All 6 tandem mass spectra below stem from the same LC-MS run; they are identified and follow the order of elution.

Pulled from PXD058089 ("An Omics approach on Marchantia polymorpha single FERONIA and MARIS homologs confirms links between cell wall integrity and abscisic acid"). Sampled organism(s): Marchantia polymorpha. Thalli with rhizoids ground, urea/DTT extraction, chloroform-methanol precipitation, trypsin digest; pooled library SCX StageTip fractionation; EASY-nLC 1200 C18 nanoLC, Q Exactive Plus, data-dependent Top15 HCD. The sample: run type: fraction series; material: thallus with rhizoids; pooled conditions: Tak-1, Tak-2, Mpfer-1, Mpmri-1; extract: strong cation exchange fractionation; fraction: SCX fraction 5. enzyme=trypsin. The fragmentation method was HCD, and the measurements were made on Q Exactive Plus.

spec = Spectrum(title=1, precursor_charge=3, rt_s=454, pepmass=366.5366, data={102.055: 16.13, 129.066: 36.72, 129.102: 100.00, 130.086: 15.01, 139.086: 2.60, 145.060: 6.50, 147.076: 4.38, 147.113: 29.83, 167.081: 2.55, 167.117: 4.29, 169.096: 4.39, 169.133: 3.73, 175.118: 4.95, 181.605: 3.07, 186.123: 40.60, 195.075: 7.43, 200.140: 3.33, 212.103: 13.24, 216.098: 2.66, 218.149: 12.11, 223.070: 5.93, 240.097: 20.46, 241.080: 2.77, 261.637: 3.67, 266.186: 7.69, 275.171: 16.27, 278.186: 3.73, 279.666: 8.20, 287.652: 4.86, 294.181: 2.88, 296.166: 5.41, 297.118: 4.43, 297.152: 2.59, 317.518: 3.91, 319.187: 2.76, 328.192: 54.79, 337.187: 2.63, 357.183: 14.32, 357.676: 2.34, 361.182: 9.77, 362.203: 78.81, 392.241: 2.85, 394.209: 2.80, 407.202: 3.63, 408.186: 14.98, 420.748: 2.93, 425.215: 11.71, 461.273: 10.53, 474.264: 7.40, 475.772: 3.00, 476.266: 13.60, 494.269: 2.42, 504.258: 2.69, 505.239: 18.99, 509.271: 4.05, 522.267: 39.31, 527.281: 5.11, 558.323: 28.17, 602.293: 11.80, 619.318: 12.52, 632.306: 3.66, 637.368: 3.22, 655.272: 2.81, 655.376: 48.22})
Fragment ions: 147.11 y1, 218.15 y2, 275.17 y3, 362.20 y4, 181.61 y4^2+, 461.27 y5, 558.32 y6, 279.67 y6^2+, 655.38 y7, 328.19 y7^2+, 392.24 y8^2+, 420.75 y9^2+, 129.10 y1-H2O, 130.09 y1-NH3, 200.14 y2-H2O, 637.37 y7-H2O, 319.19 y7-H2O^2+, 475.77 y10-H2O^2+, 476.27 y10-NH3^2+, 240.10 b2-H2O, 241.08 b2-NH3, 297.12 b3-H2O, 425.22 b4-H2O, 522.27 b5-H2O, 261.64 b5-H2O^2+, 619.32 b6-H2O, 102.06 a1, 129.07 internal-GA, 145.06 internal-SG, 186.12 internal-GK, 216.10 internal-SGA, 294.18 internal-PPV, 509.27 internal-PPVSGA
Possible identities:
1) EQGKPPVSGAK 99%
Mods: none | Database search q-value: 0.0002

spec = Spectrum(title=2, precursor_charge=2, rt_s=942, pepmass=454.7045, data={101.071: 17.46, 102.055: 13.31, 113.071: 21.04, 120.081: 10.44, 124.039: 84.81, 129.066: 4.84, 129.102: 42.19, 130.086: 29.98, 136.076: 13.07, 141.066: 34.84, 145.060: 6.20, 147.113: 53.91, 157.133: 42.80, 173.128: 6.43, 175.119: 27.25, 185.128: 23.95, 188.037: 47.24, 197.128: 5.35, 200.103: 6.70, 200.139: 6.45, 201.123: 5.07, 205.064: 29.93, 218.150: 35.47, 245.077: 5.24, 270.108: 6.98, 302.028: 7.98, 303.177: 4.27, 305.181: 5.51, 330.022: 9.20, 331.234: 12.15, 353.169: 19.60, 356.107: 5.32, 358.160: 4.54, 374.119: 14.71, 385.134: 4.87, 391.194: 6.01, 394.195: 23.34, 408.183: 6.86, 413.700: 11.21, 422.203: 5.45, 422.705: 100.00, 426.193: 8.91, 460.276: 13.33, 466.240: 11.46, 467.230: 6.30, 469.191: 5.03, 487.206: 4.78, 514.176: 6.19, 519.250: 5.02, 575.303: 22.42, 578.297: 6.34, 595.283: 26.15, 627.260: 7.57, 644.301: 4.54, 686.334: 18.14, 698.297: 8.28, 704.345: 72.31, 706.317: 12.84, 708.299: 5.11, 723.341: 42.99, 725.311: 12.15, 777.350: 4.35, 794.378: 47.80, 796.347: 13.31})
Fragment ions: 147.11 y1, 218.15 y2, 331.23 y3, 460.28 y4, 575.30 y5, 704.35 y6, 426.19 y7^2+, 205.06 b2, 129.10 y1-H2O, 130.09 y1-NH3, 200.14 y2-H2O, 201.12 y2-NH3, 686.33 y6-H2O, 394.20 y7-CH4SO^2+, 141.07 b2-CH4SO, 270.11 b3-CH4SO, 385.13 b4-CH4SO, 514.18 b5-CH4SO, 627.26 b6-CH4SO, 698.30 b7-CH4SO, 422.71 p-CH4SO^2+, 356.11 internal-EDE-H2O, 358.16 internal-DEL, 374.12 internal-EDE, 487.21 internal-EDEL, 102.06 imm E
Possible identities:
1) GM(+15.99)EDELAK 99%
Mods: oxidation on M2 | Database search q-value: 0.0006

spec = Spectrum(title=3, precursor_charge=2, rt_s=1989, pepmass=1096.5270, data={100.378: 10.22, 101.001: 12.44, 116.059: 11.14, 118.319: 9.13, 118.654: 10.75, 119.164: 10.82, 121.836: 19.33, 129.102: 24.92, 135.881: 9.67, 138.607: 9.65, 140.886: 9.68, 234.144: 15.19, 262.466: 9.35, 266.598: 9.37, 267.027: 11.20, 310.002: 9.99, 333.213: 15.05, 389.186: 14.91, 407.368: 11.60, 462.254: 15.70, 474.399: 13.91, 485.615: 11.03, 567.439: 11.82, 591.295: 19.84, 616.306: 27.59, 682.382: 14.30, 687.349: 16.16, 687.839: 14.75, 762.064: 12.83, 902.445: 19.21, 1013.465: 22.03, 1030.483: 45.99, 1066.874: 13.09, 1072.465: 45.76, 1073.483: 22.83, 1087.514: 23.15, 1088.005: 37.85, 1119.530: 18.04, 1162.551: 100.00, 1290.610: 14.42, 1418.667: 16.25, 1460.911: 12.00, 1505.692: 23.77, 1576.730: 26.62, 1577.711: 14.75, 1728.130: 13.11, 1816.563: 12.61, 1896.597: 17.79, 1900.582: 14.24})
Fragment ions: 234.14 y2, 333.21 y3, 462.25 y4, 591.30 y5, 1162.55 y11, 1290.61 y12, 1418.67 y13, 1505.69 y14, 1576.73 y15, 389.19 b3, 616.31 b5, 687.35 b6, 902.45 b8, 1030.48 b9, 129.10 y1-H2O, 1013.47 b9-NH3, 1087.51 p-H2O^2+, 1088.01 p-NH3^2+
Possible identities:
1) MKEQVASQQPSTSAQEEVSK 99%
Mods: none | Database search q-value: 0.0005

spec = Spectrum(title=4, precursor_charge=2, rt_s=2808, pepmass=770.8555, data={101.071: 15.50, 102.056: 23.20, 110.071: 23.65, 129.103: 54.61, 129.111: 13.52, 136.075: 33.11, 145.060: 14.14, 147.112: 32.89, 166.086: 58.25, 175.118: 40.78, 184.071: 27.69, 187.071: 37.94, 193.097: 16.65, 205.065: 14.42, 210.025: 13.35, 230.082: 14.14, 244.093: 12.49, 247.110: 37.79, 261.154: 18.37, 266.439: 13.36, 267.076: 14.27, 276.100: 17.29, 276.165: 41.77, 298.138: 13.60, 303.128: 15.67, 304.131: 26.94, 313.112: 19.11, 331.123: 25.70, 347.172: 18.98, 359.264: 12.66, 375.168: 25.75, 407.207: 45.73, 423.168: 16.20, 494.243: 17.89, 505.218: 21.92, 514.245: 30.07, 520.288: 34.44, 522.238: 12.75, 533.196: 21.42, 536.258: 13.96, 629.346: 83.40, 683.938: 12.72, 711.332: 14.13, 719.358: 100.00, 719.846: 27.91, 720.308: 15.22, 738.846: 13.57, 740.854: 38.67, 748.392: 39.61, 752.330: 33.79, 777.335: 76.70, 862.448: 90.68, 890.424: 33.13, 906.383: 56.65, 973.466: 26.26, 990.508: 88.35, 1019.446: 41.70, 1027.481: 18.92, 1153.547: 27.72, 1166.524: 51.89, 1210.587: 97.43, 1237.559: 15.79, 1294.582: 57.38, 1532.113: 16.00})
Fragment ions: 147.11 y1, 261.15 y2, 505.22 y4, 720.31 y7, 777.34 y8, 906.38 y9, 1019.45 y10, 1166.52 y11, 1237.56 y12, 1294.58 y13, 247.11 b2, 304.13 b3, 375.17 b4, 522.24 b5, 129.10 y1-H2O, 347.17 a4, 494.24 a5, 738.85 p-CH4SO^2+, 244.09 internal-EGG, 276.10 internal-M(+15.99)GA, 331.12 internal-EGGS, 423.17 internal-M(+15.99)GAF, 102.06 imm E
Possible identities:
1) VM(+15.99)GAFLEGGSADENK 90%
Mods: oxidation on M2 | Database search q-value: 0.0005

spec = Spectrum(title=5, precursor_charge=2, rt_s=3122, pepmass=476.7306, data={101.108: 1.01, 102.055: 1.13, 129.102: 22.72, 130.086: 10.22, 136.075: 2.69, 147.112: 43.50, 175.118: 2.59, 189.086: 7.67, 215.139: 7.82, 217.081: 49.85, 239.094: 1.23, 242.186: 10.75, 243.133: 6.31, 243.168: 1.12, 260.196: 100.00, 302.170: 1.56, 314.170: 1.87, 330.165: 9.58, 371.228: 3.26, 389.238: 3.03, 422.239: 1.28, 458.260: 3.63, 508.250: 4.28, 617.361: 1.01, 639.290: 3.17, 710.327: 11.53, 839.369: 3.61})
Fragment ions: 175.12 y1, 508.25 y4, 639.29 y5, 710.33 y6, 839.37 y7, 243.13 b2, 314.17 b3, 215.14 a2, 102.06 imm E
Possible identities:
1) LEAMGFER 90%
Mods: none | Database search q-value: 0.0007

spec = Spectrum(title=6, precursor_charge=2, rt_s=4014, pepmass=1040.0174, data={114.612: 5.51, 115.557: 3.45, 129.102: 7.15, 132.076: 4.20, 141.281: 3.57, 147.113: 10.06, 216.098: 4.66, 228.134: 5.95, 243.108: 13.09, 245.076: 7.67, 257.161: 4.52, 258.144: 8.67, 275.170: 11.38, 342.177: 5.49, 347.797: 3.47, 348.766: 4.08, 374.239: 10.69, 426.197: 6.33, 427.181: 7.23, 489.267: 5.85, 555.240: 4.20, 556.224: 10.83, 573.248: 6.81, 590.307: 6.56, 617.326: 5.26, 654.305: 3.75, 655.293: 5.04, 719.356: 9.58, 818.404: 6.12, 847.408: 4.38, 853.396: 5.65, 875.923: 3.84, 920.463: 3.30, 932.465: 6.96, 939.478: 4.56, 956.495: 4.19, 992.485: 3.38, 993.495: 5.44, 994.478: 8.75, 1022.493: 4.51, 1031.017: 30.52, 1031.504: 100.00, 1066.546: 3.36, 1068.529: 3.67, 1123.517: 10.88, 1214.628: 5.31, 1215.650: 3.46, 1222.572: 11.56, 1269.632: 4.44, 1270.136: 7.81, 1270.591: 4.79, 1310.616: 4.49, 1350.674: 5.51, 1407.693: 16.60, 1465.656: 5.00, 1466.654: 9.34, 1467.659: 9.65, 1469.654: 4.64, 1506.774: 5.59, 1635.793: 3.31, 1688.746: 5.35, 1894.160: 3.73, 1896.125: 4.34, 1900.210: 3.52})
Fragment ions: 147.11 y1, 275.17 y2, 374.24 y3, 489.27 y4, 590.31 y5, 719.36 y6, 847.41 y7, 994.48 y8, 1123.52 y9, 1222.57 y10, 1350.67 y11, 1407.69 y12, 1506.77 y13, 1635.79 y14, 818.40 y14^2+, 875.92 y15^2+, 932.47 y16^2+, 216.10 b2, 573.25 b5, 956.50 b9, 853.40 b15^2+, 129.10 y1-H2O, 257.16 y2-H2O, 258.14 y2-NH3, 426.20 b4-H2O, 427.18 b4-NH3, 555.24 b5-H2O, 556.22 b5-NH3, 654.31 b6-H2O, 655.29 b6-NH3, 939.48 b9-NH3, 1068.53 b10-NH3, 1214.63 b11-H2O, 1688.75 b15-NH3, 1031.02 p-H2O^2+, 1031.50 p-NH3^2+, 228.13 internal-VQ, 245.08 internal-DE
Possible identities:
1) QSLDEVGKVEFQETDVQK 99%
Mods: none | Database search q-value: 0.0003